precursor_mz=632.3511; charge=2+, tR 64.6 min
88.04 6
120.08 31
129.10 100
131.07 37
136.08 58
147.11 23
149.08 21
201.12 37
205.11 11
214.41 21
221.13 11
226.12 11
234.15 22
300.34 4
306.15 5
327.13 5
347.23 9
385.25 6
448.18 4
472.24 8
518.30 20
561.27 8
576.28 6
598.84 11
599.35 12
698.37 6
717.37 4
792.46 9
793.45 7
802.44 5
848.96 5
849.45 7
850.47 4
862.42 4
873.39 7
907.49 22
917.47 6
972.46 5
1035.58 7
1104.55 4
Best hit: DIKDFANIISK, secure, 99%
Mods: none
Elemental formula: C57H94N14O18
Calculated monoisotopic mass: 1262.6871 Da
Precursor mass error: +0.5 ppm
Explained intensity: 52%
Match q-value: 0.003
Species: Plasmodium falciparum
Observed mass: 1262.688 Da
Residues the ladder does not order: D1-I2, F5-I8
Labelled peaks: 88.04 a1 | 120.08 imm F | 129.10 y1-18 | 147.11 y1 | 201.12 a2 | 234.15 y2 | 347.23 y3 | 448.18 internal-DFAN | 472.24 b4 | 518.30 y9^2 | 792.46 y7 | 907.49 y8 | 917.47 b8 | 1035.58 y9

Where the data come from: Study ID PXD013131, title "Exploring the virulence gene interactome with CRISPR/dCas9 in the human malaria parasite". This one is from Plasmodium falciparum 3D7. The sample: strain: 3D7. Proteins were subjected to digestion with trypsin. MS/MS on Q Exactive HF-X, fragmentation by HCD.